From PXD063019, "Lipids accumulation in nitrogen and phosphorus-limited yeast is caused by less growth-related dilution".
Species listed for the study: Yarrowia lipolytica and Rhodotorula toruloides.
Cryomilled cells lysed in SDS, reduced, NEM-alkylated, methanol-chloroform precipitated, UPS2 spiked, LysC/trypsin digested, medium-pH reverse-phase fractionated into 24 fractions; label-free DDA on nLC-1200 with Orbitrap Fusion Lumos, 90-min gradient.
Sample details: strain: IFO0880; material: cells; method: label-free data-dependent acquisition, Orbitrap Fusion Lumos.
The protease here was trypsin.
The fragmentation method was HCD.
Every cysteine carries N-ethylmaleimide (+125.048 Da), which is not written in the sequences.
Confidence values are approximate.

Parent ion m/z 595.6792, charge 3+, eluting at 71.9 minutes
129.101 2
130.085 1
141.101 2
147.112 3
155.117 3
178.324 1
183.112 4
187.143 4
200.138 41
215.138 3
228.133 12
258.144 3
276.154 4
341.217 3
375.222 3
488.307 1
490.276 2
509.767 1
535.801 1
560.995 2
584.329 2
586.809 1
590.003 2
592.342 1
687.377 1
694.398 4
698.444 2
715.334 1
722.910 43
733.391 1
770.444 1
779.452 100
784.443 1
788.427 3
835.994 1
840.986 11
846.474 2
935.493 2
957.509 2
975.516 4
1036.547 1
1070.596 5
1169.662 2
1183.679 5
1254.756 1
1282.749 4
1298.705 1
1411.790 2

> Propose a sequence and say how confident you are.
NILGGTVFREPIIVEK
How sure: confident, 99%

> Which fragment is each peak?
129.101 (y1-18), 130.085 (y1-17), 147.112 (y1), 200.138 (a2), 228.133 (b2), 258.144 (y2-18), 276.154 (y2), 341.217 (b3), 375.222 (y3), 488.307 (y4), 590.003 (prec-17^3), 694.398 (y12^2), 698.444 (y6), 722.910 (y13^2), 770.444 (y14-18^2), 779.452 (y14^2), 835.994 (y15^2)

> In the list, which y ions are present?
y1, y2, y3, y4, y6, y12, y13, y14 and y15.

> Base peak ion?
m/z 779.452 = y14^2; the last 14 residues (LGGTVFREPIIVEK), charge 2+.

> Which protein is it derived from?
isocitrate dehydrogenase (NADP(+)) (Rt10032_c14g5356, A0A511KLT1, Rhodotorula toruloides), residues 207 to 222.